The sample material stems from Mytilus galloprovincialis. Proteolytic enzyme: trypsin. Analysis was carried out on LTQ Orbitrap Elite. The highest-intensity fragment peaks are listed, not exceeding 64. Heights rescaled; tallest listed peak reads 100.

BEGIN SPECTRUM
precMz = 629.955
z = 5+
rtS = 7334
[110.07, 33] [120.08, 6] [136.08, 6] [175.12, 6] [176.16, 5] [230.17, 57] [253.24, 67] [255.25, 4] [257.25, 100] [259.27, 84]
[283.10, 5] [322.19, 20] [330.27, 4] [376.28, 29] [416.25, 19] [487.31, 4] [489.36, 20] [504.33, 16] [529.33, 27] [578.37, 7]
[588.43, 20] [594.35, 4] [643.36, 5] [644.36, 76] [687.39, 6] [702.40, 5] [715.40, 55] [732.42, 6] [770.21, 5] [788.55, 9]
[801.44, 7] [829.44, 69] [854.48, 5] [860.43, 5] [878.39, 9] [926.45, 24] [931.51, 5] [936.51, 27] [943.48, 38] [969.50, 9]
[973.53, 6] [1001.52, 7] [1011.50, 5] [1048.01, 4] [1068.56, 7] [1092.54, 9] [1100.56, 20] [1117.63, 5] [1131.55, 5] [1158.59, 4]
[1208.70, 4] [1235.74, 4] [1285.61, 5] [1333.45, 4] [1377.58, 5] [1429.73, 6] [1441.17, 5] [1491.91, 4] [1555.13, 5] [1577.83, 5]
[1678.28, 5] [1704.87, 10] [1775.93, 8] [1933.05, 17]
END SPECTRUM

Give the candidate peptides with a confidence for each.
{"(+229.16)-WLDANNLAEK(+229.16)EEFEHK(+229.16)QK(+229.16)": "secure, 99%"}

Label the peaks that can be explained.
110.07: H immonium
120.08: F immonium
230.17: intact tag
376.28: y1
416.25: b1
487.31: y2-NH3
504.33: y2
529.33: b2
644.36: b3
687.39: internal AEK(+229.16)E
702.40: y7(2+)
715.40: b4
801.44: a5
829.44: b5
926.45: b6-NH3
936.51: b12(2+)
943.48: b6
1001.52: b13-NH3(2+)
Further peaks fit a co-eluting peptide: (+229.16)-QVHNLVDEFTTK(+229.16) [z=3] - y3 578.37, b3 594.35, y5 854.48, y6 969.50